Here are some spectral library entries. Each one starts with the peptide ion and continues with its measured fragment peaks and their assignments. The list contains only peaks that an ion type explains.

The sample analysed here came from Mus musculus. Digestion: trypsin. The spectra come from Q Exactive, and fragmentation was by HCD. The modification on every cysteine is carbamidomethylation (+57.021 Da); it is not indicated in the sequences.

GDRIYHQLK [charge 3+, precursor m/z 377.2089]
84.05 <179> (imm Q-NH3)
84.08 <1000> (imm K-NH3)
86.10 <549> (imm L/I)
101.07 <153> (imm Q)
101.11 <41> (imm K)
110.07 <275> (imm H)
129.10 <702> (y1-H2O)
130.09 <388> (y1-NH3)
136.08 <267> (imm Y)
147.11 <632> (y1)
260.20 <46> (y2)
263.16 <73> (y4 2+)
319.86 <48> (y7 3+)
329.16 <114> (b3)
370.25 <80> (y3-H2O)
371.23 <86> (y3-NH3)
371.54 <75> (p-NH3 3+)
371.69 <155> (b6 2+)
388.25 <52> (y3)
435.72 <339> (b7 2+)
442.24 <105> (b4)
492.26 <78> (b8 2+)
525.32 <108> (y4)
605.30 <86> (b5)
742.36 <136> (b6)
Posterior probability: 99%

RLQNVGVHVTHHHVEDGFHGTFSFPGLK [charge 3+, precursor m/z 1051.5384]
414.27 <1000> (y4)
561.34 <166> (y5)
621.35 <65> (b11 2+)
648.37 <72> (y6)
689.88 <231> (b12 2+)
690.37 <262> (b12 2+ 13C)
758.41 <335> (b13 2+)
767.46 <58> (b7)
795.44 <61> (y7)
807.94 <353> (b14 2+)
872.46 <189> (b15 2+)
887.93 <237> (y16 2+)
929.98 <835> (b16 2+)
953.52 <255> (y9)
956.46 <181> (y17 2+)
1045.54 <606> (p-H2O 3+)
1075.51 <55> (y19 2+)
1090.57 <143> (y10)
1100.54 <231> (b19 2+)
1104.63 <61> (b10)
1170.58 <64> (b21-H2O 2+)
1241.69 <236> (b11)
1253.12 <144> (b22 2+)
1287.65 <116> (b23-H2O 2+)
1294.65 <436> (y12)
1296.64 <60> (b23 2+)
1361.16 <173> (b24-H2O 2+)
1370.18 <479> (b24 2+)
1378.75 <67> (b12)
1409.70 <70> (y13)
1503.75 <53> (b27 2+)
1538.74 <252> (y14)
1637.79 <155> (y15)
1638.79 <191> (y15 13C)
1774.86 <209> (y16)
Posterior probability: 99%

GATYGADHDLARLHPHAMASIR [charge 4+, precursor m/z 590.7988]
175.12 <102> (y1)
207.13 <54> (int. HP-CO)
212.10 <100> (b3-H2O)
230.11 <145> (b3)
235.12 <121> (int. HP)
393.21 <130> (y7 2+)
432.73 <60> (y8-H2O 2+)
441.74 <321> (y8 2+)
491.62 <62> (y13 3+)
533.52 <85> (y19 4+)
533.77 <77> (y19 4+ 13C)
558.78 <60> (y20 4+)
575.64 <290> (y15 3+)
577.32 <126> (y5)
586.30 <80> (p-H2O 4+)
586.55 <72> (p-NH3 4+)
613.99 <84> (y16 3+)
637.67 <125> (y17 3+)
648.35 <267> (y6)
656.67 <1000> (y18 3+)
711.03 <454> (y19 3+)
711.36 <664> (y19 3+ 13C)
736.92 <109> (y13 2+)
744.71 <211> (y20 3+)
785.41 <69> (y7)
788.38 <66> (b15 2+)
794.43 <117> (y14 2+)
862.96 <72> (y15 2+)
882.46 <125> (y8)
984.50 <61> (y18 2+)
Posterior probability: 99%